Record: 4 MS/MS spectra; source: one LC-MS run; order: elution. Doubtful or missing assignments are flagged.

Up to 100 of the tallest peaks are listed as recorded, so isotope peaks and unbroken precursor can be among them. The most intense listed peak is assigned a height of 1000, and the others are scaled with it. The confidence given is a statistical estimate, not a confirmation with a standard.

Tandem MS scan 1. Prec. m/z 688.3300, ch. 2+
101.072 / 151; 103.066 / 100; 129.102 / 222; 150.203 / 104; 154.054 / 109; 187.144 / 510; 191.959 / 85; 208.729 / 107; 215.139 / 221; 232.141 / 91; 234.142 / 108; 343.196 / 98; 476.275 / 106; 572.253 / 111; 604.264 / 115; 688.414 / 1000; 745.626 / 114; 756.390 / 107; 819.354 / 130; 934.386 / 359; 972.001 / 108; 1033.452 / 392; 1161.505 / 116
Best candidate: TIQVDNTD(+57.02)AEGR (confidence 40%); or TIQVDNTDAE(+57.02)GR (confidence 30%)
The fragments leave the site open.
Interpreted peaks for the first candidate: 232.14 y_2 | 604.26 y_5 | 819.35 y_7 | 934.39 y_8 | 1033.45 y_9 | 1161.51 y_10 | 215.14 b_2 | 343.20 b_3 | 572.25 y_10-H2O++ | 187.14 a_2 | 101.07 immonium Q

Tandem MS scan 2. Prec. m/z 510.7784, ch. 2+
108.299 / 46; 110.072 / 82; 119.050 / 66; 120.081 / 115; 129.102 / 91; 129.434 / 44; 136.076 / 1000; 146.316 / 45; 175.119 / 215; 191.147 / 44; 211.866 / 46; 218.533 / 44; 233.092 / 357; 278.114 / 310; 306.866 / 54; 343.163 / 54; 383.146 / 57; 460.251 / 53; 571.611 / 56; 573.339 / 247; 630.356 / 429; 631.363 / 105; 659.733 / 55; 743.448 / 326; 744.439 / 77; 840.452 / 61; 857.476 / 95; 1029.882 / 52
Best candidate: YNLGLD(+57.02)LR (confidence 75%)
Interpreted peaks: 175.12 y_1 | 460.25 y_3 | 573.34 y_4 | 630.36 y_5 | 743.45 y_6 | 857.48 y_7 | 278.11 b_2 | 840.45 y_7-NH3 | 343.16 int. GLD(+57.02) | 136.08 immonium Y | 631.36 y_5 isotope

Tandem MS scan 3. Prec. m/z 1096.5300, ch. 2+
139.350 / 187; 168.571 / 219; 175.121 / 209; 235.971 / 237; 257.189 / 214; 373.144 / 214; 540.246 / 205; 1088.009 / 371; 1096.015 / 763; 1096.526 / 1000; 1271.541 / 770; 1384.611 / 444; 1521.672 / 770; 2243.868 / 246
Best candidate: SNNGLAIHIFLC(+57.02)NTSMENR with an M+1 precursor (confidence 90%)
Modified residues: carbamidomethylation on C12 | Calculated mass: 2190.0310 Da | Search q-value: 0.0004 | Protein match: Homogentisate 1,2-dioxygenase (HGD, Q93099)
Interpreted peaks: 175.12 y_1 | 1271.54 y_10 | 1384.61 y_11 | 1521.67 y_12 | 373.14 b_4 | 540.25 b_6-NH3 | 1096.02 precursor++ | 1096.53 precursor++ isotope

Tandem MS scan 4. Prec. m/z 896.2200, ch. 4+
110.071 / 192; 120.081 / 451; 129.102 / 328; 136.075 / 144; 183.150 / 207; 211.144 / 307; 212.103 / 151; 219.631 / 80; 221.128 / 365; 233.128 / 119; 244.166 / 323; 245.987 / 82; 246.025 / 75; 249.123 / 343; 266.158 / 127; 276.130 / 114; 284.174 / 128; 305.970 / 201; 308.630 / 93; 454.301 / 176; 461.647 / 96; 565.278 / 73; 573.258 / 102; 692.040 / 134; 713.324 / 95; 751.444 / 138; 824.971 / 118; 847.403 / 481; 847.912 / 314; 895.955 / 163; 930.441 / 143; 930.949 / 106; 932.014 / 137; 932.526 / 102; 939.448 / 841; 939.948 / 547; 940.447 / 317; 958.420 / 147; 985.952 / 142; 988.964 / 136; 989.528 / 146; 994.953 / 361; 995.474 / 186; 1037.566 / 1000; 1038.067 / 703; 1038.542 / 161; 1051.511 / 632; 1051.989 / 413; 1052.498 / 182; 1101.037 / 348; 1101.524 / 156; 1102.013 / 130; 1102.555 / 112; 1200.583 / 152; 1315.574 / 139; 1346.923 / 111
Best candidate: NSWNFQFPYPLLPNVDFVGGLHC(+57.02)KPAKPLPK with an M+1 precursor (confidence 40%); or NSWN(+0.98)FQFPYPLLPNVDFVGGLHC(+57.02)KPAKPLPK (confidence 10%); or N(+0.98)SWNFQFPYPLLPNVDFVGGLHC(+57.02)KPAKPLPK (confidence 5%)
The 1 Da shift has two readings: isotope or deamidation.
Interpreted peaks for the first candidate: 244.17 y_2 | 454.30 y_4 | 751.44 y_14++ | 824.97 y_15++ | 932.01 y_17++ | 1037.57 y_19++ | 692.04 y_19+++ | 129.10 y_1-H2O | 110.07 immonium H | 120.08 immonium F | 136.08 immonium Y | 1038.07 y_19++ isotope

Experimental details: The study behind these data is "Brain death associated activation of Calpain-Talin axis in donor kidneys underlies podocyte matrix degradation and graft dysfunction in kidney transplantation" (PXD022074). Derived from Homo sapiens. Conditions of this sample: run type: fraction series; material: kidney cortex biopsy, pooled; fraction: gel slice 13. The digestion used trypsin. The peptides were measured on Q Exactive HF.